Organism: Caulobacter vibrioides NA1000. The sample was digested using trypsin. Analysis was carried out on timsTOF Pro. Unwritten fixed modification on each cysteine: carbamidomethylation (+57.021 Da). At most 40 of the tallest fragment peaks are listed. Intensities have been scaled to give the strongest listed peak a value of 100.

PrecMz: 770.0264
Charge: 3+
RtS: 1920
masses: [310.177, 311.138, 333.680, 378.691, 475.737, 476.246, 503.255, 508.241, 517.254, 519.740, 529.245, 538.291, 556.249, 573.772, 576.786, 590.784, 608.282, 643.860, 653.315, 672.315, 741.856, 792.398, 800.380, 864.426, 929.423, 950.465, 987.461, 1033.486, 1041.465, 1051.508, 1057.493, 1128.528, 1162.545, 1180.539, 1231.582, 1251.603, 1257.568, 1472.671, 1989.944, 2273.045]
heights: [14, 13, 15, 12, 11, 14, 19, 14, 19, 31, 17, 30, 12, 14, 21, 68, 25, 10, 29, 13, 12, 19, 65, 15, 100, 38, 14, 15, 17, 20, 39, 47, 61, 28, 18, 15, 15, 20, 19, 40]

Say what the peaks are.
310.177 y2, 538.291 y4, 653.315 y5, 800.380 y6, 929.423 y7, 1057.493 y8, 529.245 y8^2, 1128.528 y9, 1257.568 y10, 792.398 b8, 950.465 b10, 475.737 b10^2, 1051.508 b11, 1180.539 b12, 590.784 b12^2, 1251.603 b13, 556.249 y9-NH3^2, 1033.486 b11-H2O, 517.254 b11-H2O^2, 1162.545 b12-H2O

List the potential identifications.
KLSGM[Oxidation]TGTASTEAQEFDDIYK - near certain

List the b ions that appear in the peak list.
b8, b10, b11, b12 and b13.